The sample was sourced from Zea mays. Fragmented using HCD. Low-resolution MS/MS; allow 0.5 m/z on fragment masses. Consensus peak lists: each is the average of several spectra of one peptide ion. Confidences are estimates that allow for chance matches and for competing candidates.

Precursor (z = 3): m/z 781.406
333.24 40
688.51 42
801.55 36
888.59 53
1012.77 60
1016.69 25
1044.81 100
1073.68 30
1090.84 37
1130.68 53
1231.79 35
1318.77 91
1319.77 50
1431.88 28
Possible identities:
#1 AGLADKMSHISTGGGASLELLEGK, 0.90
Mods: none; Calculated mass: 2341.1948 Da; Stretches of unproven order: A1-H9, G15-A16, E19-L21, E22-K24
Annotation:
y14+: 1318.77
y8+: 888.59
y12+: 1130.68
y14+ isotope: 1319.77
y6+: 688.51
y3+: 333.24
y7+: 801.55
y13+: 1231.79
y11+: 1073.68
y15+: 1431.88
y10+: 1016.69